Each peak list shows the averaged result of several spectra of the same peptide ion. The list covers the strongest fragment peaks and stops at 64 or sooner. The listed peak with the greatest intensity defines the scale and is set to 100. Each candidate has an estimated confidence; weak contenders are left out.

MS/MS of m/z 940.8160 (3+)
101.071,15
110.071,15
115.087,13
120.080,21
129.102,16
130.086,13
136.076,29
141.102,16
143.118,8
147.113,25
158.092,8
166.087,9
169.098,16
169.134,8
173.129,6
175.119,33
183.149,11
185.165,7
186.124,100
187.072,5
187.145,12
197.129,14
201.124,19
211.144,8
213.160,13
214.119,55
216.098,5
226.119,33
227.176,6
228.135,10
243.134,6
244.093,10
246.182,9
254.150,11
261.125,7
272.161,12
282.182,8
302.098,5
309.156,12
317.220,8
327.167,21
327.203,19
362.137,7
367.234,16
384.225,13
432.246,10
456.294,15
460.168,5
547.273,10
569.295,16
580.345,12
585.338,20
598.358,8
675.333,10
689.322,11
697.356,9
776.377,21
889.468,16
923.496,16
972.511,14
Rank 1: NVLGLTLPQTLEQYDVM[Oxidation]LTQDDAVK, probability 99%
Modifications: oxidation on M17
Chemical formula: C123H202N30O43S
Explained intensity: 55%
Protein's organism: Escherichia coli
Stretches of unproven order: N1-V2, L5-T6, L7-M17
Annotation:
101.071  immonium Q
129.102  y1-H2O
130.086  y1-NH3
136.076  immonium Y
147.113  y1
186.124  a2
214.119  b2
246.182  y2
254.150  int GLT-H2O
272.161  int GLT
302.098  int DDA
309.156  int PQT-H2O
317.220  y3
327.167  int PQT
327.203  b3
362.137  int DVM[Oxidation]
384.225  b4
432.246  y4
460.168  int TQDD
547.273  y5
569.295  int PQTLE
580.345  b6-H2O
598.358  b6
675.333  y6
697.356  int PQTLEQ
776.377  y7
889.468  y8
972.511  y9-CH4SO

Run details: Sample species: Escherichia coli. Fragmentation = HCD.